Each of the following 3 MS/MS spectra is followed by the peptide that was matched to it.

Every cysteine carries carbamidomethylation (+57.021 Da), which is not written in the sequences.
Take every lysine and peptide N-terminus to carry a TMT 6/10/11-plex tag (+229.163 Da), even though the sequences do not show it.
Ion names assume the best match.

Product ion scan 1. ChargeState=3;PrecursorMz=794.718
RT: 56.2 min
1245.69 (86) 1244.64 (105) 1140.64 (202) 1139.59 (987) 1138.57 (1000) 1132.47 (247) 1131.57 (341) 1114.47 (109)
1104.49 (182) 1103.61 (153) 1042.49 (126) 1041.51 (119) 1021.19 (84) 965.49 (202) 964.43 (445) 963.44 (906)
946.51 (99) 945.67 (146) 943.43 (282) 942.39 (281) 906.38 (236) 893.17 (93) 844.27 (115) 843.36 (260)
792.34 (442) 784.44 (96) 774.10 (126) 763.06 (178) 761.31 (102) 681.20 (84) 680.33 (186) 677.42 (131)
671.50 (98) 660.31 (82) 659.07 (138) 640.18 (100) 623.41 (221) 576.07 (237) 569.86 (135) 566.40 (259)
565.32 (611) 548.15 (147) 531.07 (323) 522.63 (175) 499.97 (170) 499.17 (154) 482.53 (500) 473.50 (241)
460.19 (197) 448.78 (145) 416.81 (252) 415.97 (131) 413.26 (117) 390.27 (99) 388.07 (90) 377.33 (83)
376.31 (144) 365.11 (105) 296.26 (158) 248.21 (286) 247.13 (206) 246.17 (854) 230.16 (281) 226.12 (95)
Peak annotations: {"246.17": "y2 +AR", "565.32": "y5 +FGD", "680.33": "y6 +D", "843.36": "y7 +Y", "942.39": "y8 +V", "1041.51": "y9 +V", "1138.57": "y10 +P", "569.86": "y10^2+", "390.27": "b1 +C", "677.42": "b3 +WT", "792.34": "b4 +D", "906.38": "b5 +N", "963.44": "b6 +G", "1131.57": "b8 +PA", "1244.64": "b9 +L", "671.50": "b10^2+ +P", "1104.49": "b18^2+", "1042.49": "b7-18", "1114.47": "b8-17", "566.40": "y5 iso1", "681.20": "y6 iso1", "844.27": "y7 iso1", "964.43": "b6 iso1", "1132.47": "b8 iso1", "1245.69": "b9 iso1"}
Interpretation: CWTDNGPALPVVYDFGDAR
Confidence: 99%

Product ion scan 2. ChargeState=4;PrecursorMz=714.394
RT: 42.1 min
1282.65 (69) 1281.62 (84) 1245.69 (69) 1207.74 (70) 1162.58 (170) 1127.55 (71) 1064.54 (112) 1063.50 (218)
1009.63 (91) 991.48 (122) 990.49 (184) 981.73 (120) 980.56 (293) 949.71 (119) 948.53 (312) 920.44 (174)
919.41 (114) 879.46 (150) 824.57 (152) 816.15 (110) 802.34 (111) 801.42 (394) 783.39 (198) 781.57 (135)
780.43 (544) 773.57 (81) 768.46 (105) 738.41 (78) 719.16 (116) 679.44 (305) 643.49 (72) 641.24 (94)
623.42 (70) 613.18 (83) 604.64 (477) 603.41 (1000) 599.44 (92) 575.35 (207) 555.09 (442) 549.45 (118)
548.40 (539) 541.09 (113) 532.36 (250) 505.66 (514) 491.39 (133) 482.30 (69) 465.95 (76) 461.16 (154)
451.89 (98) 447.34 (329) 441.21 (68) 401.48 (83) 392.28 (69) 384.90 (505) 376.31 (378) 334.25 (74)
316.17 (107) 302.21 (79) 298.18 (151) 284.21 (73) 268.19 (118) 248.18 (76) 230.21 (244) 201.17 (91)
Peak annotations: {"919.41": "y7", "990.49": "y8 +A", "1127.55": "y9 +H", "1281.62": "y11 +GP", "641.24": "y11^2+", "461.16": "y12^3+ +V", "719.16": "y13^2+ +G", "824.57": "y15^2+ +PI", "768.46": "b5", "384.90": "b5^2+", "441.21": "b6^2+ +I", "1009.63": "b7 +Q", "505.66": "b7^2+", "555.09": "b8^2+ +V", "1207.74": "b9 +V", "738.41": "b12^2+ +PIG", "816.15": "b14^2+ +VG", "482.30": "b2-17", "991.48": "y8 iso1", "1282.65": "y11 iso1"}
Interpretation: RLPGDIQVVPIGVGPHANMQELER
Confidence: 99%

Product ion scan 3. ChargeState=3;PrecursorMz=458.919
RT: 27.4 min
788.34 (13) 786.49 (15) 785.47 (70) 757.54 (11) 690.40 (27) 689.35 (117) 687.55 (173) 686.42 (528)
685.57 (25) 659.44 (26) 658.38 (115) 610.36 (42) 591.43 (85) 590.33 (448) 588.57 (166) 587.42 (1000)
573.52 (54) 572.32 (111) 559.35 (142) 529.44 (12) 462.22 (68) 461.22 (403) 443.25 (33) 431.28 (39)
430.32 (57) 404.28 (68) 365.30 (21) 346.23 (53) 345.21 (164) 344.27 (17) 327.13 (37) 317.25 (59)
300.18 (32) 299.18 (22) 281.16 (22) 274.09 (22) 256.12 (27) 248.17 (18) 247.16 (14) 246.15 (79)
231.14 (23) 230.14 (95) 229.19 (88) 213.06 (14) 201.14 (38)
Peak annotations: {"246.15": "y2 +AR", "404.28": "y4 +SA", "461.22": "y5 +G", "590.33": "y6 +E", "689.35": "y7 +V", "587.42": "b3 +DLE", "686.42": "b4 +V", "785.47": "b5 +V", "229.19": "y2-17", "299.18": "y3-18", "300.18": "y3-17", "443.25": "y5-18", "572.32": "y6-18", "430.32": "a2", "559.35": "a3", "658.38": "a4", "345.21": "b1 or y7^2+", "462.22": "y5 iso1", "588.57": "b3 iso1", "591.43": "y6 iso1", "687.55": "b4 iso1", "690.40": "y7 iso1", "786.49": "b5 iso1"}
Interpretation: DLEVVEGSAAR
Confidence: 99%

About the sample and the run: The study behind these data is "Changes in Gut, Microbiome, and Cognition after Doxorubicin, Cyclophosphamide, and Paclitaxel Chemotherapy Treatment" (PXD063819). Sampled organism(s): Mus musculus. Mice were treated with chemotherapy (doxorubicin, cyclophosphamide and paclitaxel) to relate intestinal inflammation, gut microbiome changes and cognitive changes. Proteins were quantified in one TMT multiplex combining treated and control samples, split into basic-pH super-fractions. The protease here was trypsin. Instrument: Orbitrap Eclipse. Fragment m/z values are accurate only to about 0.5.